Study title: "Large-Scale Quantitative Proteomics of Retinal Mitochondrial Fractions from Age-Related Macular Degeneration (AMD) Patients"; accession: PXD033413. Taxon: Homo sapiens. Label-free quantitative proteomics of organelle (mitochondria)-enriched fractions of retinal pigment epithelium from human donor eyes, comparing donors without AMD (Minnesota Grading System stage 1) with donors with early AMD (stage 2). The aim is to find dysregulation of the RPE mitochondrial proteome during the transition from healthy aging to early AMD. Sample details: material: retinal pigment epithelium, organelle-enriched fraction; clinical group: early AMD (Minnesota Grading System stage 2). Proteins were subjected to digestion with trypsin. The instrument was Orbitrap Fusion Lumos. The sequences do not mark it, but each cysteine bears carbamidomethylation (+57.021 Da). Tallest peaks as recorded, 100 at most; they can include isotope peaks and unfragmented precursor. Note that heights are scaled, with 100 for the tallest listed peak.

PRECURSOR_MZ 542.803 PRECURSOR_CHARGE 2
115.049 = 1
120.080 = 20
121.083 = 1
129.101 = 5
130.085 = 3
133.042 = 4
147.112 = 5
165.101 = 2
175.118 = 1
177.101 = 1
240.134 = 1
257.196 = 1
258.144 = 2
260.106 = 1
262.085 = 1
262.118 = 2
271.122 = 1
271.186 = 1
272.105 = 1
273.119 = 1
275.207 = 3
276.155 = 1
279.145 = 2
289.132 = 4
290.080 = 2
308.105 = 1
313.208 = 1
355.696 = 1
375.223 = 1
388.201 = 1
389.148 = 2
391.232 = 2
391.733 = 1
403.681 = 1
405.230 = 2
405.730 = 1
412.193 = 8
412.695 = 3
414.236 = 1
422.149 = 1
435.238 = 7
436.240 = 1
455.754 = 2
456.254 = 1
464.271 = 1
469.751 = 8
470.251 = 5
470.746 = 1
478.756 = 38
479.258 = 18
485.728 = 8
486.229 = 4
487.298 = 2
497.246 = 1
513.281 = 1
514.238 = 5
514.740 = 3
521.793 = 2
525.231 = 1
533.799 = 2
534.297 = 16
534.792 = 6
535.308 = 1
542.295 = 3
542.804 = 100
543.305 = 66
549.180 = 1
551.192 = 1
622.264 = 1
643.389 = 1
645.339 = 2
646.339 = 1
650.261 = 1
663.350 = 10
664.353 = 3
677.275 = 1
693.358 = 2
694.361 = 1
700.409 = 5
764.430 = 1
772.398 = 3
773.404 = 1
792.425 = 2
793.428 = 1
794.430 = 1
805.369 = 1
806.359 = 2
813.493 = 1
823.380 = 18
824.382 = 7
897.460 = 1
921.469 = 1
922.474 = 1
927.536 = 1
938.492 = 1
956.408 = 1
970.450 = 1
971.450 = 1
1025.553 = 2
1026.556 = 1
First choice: RRPGGWVEK, confident
Mods: none; Theoretical neutral mass: 1083.5938 Da; Share of listed intensity explained: 50%; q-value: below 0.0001; From protein: Sodium/potassium-transporting ATPase subunit alpha-1 (ATP1A1, P05023); Location: 1011-1019; Measured neutral mass: 1083.591 Da; Order taken from the database: P3-W6
Peak labels:
- prec 2+, 542.80
- prec 2+ isotope, 543.31
- prec-NH3 2+, 534.30
- b(8) 2+, 469.75
- b(8) 2+ isotope, 470.25
- y(1)-H2O, 129.10
- y(1), 147.11
- y(7), 772.40
- y(1)-NH3, 130.09
- prec-H2O 2+, 533.80
- b(6)-NH3, 693.36
- b(7)-NH3, 792.43
- b(7) 2+, 405.23
- y(2)-H2O, 258.14
- y(8)-H2O 2+, 455.75
- b(8)-NH3, 921.47
- y(2), 276.16
- b(2), 313.21
- y(8)-H2O 2+ isotope, 456.25
- int PGGWV, 497.25
- b(7) 2+ isotope, 405.73
- y(7) isotope, 773.40
- b(6) 2+, 355.70
- b(7)-NH3 isotope, 793.43
- b(6)-NH3 isotope, 694.36
- b(8)-NH3 isotope, 922.47
- y(3), 375.22
- b(8), 938.49
- b(7)-NH3 2nd isotope, 794.43